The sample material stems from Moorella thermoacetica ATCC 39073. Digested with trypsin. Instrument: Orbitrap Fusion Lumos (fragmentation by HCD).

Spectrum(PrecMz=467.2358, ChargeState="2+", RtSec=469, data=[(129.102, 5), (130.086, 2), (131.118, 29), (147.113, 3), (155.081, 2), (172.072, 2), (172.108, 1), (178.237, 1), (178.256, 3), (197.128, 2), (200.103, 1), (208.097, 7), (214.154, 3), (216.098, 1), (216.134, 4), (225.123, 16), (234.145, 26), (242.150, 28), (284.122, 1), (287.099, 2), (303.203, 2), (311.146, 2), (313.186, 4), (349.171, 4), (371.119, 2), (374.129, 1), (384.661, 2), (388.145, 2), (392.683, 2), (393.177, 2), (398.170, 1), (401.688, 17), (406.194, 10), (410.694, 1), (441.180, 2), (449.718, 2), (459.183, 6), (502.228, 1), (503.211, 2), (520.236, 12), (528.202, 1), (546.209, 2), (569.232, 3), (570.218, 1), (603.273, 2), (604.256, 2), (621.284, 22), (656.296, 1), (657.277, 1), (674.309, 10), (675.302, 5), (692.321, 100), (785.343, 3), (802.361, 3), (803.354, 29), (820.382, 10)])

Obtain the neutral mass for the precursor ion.
It comes to 932.457 Da, via (m/z − 1.00728) × 2.

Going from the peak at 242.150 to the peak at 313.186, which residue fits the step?
The difference is 71.036, which corresponds to alanine (A), residue mass 71.037.

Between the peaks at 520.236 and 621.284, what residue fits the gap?
It works out to 101.048, which fits threonine (T) (residue mass 101.048).

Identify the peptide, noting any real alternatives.
- LQATNGDSK (high, 99%)

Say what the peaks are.
692.321 (y7), 803.354 (y8-17), 242.150 (b2), 234.145 (y2), 621.284 (y6), 401.688 (y8-18^2), 225.123 (b2-17), 520.236 (y5), 674.309 (y7-18), 406.194 (y4), 820.382 (y8), 129.102 (y1-18), 313.186 (b3), 349.171 (y3), 216.134 (y2-18), 147.113 (y1), 214.154 (a2), 503.211 (y5-17), 287.099 (internal NGD), 311.146 (y6^2), 603.273 (y6-18), 604.256 (y6-17), 388.145 (internal TNGD), 130.086 (y1-17), 172.072 (internal NG), 216.098 (internal TN), 200.103 (internal QA), 502.228 (y5-18), 410.694 (y8^2), 374.129 (internal NGDS), 172.108 (internal QA-28)

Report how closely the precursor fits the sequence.
Expected m/z 467.2354; deviation +0.8 ppm.